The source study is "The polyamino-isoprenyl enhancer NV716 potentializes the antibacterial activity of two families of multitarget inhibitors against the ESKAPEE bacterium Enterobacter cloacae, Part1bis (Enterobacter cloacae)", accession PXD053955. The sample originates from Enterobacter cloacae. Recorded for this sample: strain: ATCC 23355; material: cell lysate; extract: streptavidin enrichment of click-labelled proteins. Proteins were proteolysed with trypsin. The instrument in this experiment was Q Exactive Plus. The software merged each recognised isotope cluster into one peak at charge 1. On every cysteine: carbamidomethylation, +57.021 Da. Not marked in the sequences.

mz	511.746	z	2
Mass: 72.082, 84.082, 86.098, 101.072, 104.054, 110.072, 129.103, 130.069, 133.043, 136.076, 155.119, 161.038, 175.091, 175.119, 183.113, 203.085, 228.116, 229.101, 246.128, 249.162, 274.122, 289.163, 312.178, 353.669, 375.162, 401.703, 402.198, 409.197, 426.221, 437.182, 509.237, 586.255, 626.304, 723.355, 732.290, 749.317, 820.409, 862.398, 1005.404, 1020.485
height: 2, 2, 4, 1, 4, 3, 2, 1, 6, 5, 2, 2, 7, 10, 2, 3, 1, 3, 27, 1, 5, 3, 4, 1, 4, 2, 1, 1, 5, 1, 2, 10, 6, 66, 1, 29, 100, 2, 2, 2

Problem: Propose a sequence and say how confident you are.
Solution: MAPPGQEHR
Match probability: 99%
Also possible: none close

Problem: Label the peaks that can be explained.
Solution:
101.072 immonium Q
104.054 immonium M
110.072 immonium H
175.091 a2+
175.119 y1+
203.085 b2+
312.178 y2+
353.669 y6-NH3++
401.703 y7-H2O++
402.198 y7-NH3++
509.237 int. PPGQE
626.304 y5+
723.355 y6+
820.409 y7+